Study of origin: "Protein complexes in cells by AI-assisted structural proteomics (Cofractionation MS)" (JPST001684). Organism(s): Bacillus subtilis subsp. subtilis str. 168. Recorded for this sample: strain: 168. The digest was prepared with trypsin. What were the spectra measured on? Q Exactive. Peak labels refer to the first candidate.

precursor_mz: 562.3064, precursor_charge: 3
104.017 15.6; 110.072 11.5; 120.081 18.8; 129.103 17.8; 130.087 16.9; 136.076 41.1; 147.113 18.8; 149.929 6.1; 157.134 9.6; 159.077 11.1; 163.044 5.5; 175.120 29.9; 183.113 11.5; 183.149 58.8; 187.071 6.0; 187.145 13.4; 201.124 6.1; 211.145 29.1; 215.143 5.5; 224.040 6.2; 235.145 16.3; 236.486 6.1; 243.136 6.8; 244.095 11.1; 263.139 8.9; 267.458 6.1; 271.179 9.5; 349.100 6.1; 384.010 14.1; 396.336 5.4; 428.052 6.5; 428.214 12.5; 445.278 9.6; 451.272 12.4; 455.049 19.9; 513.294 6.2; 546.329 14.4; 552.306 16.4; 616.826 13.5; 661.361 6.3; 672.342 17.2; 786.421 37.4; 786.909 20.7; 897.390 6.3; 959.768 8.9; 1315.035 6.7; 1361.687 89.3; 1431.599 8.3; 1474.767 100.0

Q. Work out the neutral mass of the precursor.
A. (m/z − 1.00728) × 3 = 1683.897 Da.

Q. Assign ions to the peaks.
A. y1 (175.120); y7++ (451.272); y9++ (552.306); y10++ (616.826); y11 (1361.687); y12 (1474.767); y13++ (786.421); b2 (211.145); y2-NH3 (271.179); y11-H2O++ (672.342); a2 (183.149); internal IE (243.136)

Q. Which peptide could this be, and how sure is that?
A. LPIEESDRNIMVIR 99%

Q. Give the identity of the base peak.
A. m/z 1474.767 represents y12, namely the last 12 residues (IEESDRNIMVIR), charge 1+.